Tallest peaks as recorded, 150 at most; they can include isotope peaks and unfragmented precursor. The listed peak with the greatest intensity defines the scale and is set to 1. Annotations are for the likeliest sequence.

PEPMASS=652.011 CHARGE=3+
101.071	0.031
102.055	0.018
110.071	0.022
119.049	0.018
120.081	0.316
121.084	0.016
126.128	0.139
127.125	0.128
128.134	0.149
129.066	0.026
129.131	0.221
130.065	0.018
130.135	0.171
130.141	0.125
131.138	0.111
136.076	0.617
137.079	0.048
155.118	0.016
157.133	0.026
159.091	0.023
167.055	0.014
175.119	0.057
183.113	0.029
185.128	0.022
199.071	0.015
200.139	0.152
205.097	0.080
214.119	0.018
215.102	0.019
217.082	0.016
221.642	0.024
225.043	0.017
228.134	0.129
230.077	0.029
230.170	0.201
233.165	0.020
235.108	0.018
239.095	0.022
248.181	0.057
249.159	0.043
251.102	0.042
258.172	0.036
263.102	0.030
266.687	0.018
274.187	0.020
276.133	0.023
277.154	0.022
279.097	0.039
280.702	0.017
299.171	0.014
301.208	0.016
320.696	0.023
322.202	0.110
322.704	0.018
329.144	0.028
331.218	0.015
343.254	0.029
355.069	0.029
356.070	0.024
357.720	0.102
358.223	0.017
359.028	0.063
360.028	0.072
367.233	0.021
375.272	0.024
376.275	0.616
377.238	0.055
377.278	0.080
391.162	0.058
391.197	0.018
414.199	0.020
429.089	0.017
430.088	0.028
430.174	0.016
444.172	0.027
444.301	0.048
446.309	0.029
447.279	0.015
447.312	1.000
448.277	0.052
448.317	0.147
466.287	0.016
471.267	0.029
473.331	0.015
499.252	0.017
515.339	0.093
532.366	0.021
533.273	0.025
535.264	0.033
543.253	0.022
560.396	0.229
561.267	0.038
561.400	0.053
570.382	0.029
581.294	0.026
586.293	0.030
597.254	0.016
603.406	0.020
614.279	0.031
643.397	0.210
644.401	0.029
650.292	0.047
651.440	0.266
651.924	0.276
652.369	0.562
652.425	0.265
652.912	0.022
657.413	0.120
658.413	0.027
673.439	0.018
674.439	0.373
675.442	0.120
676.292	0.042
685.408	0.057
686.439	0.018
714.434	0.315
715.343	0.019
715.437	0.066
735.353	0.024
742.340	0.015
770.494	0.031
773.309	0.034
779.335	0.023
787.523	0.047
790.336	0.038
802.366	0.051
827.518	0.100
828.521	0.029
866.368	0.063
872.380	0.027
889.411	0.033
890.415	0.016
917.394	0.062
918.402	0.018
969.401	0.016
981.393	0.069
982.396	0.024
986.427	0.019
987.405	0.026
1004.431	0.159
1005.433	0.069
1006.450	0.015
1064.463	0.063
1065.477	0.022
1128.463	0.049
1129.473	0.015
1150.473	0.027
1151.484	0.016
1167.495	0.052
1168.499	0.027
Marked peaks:
447.312  y2
136.076  Imm-Y
376.275  y1
674.439  y4
120.081  Imm-F
560.396  y3
129.131  tag reporter
230.170  cleaved tag
130.135  tag reporter
1004.431  b10
200.139  IN-CO internal
128.134  tag reporter
448.317  y2 M+1
126.128  tag reporter
228.134  IN internal
127.125  tag reporter
130.141  tag reporter
675.442  y4 M+1
657.413  y4-NH3
131.138  tag reporter
377.278  y1 M+1
205.097  b2
1005.433  b10 M+1
391.162  b4
561.400  y3 M+1
1167.495  b11
137.079  Imm-Y M+1
787.523  y5
249.159  YI-CO internal
676.292  b7
251.102  DY-CO internal
279.097  DY internal
790.336  b8
561.267  b6
773.309  b8-NH3
889.411  b9
770.494  y5-NH3
101.071  GA-CO internal
230.077  DN internal
329.144  DNV internal
872.380  b9-NH3
1150.473  b11-NH3
658.413  y4-NH3 M+1
1168.499  b11 M+1
444.172  DNVD internal
987.405  b10-NH3
157.133  LA-CO internal
129.066  GA internal
533.273  a6
276.133  b3
277.154  YI internal
185.128  LA internal
543.253  b6-H2O
215.102  VD internal
986.427  b10-H2O
391.197  YIN internal
214.119  NV internal
280.702  y3++
890.415  b9 M+1
121.084  Imm-F M+1
430.174  b5-H2O
1151.484  b11-NH3 M+1
299.171  NLA internal
Putative peptide: FGADGLDNVDYINLAK[TMT6plex]
Chance of being right: 0.99
Modifications: a TMT 6/10/11-plex tag on K16
Chemical formula: C85[13C]4H137N20[15N]O28
Theoretical neutral mass: 1953.0046 Da
Explained intensity: 59%
Bond coverage: 13 of 15
Order taken from the database: F1-G2, G5-L6

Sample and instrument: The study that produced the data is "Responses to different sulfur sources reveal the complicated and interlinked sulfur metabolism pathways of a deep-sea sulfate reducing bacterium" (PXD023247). The sample was taken from Oceanidesulfovibrio marinus. The enzyme used for digestion was trypsin. Recorded with HCD fragmentation (instrument: Q Exactive Plus).